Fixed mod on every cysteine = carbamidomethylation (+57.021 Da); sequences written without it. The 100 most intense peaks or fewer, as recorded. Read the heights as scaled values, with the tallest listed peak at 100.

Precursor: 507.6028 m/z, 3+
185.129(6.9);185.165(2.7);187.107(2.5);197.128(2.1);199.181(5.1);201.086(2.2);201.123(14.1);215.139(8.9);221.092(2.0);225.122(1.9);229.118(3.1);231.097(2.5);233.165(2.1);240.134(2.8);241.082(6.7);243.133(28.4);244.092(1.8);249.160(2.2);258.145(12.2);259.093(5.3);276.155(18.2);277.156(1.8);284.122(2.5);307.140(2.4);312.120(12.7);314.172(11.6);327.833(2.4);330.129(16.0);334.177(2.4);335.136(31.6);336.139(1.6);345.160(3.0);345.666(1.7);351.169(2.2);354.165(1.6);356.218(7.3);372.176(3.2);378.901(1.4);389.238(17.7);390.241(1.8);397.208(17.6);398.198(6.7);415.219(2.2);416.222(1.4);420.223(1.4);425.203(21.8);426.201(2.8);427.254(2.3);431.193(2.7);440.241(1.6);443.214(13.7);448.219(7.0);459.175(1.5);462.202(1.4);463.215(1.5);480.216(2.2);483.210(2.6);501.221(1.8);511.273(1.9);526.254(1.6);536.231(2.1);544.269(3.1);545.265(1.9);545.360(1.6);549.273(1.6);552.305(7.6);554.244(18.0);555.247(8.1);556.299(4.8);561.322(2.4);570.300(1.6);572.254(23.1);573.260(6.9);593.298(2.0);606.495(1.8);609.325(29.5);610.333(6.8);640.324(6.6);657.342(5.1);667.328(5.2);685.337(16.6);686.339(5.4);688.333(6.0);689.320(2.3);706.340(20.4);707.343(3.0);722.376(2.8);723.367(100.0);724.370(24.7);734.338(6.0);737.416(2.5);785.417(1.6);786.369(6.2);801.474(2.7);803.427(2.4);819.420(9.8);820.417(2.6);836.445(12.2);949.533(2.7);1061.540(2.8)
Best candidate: EEALELINGYIQ(deam)K
Assignment confidence: 0.99
Modified residues: deamidation on Q12; Monoisotopic mass: 1519.7770 Da; Error: +6.3 ppm; Matched intensity: 77%; Bond coverage: 10 of 12; Protein match: Peptidyl-prolyl cis-trans isomerase NIMA-interacting 1 (PIN1, Q13526); Organism: Homo sapiens; Order not shown by the fragments: Q12-K13
Annotated peaks: 276.155 is y2; 389.238 is y3; 552.305 is y4; 609.325 is y5; 723.367 is y6; 836.445 is y7; 949.533 is y8; 259.093 is b2; 330.129 is b3; 443.214 is b4; 572.254 is b5; 685.337 is b6; 258.145 is y2-18; 706.340 is y6-17; 819.420 is y7-17; 1061.540 is y9-17; 241.082 is b2-18; 312.120 is b3-18; 425.203 is b4-18; 554.244 is b5-18; 667.328 is b6-18; 231.097 is a2; 415.219 is a4; 657.342 is a6; 185.129 is internal AL; 201.086 is internal EA; 215.139 is internal LE-28; 221.092 is internal GY; 225.122 is internal LE-18; 243.133 is internal LE; 249.160 is internal YI-28; 277.156 is internal YI; 314.172 is internal EAL; 334.177 is internal GYI; 335.136 is internal NGY; 356.218 is internal LEL; 427.254 is internal ALEL; 448.219 is internal INGY; 463.215 is internal GYIQ(deam); 336.139 is internal NGY iso1; 390.241 is y3 iso1; 555.247 is b5-18 iso1; 573.260 is b5 iso1; 610.333 is y5 iso1; 686.339 is b6 iso1; 707.343 is y6-17 iso1; 724.370 is y6 iso1; 820.417 is y7-17 iso1

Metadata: The sample comes from Homo sapiens. Experimental condition: run type: fraction series; material: cell lysate tryptic digest; method: 2D SCX-RP UHPLC-MS/MS, long gradients; fraction: SCX 10 mM salt step. Proteolysis: trypsin. The spectra were recorded with HCD fragmentation.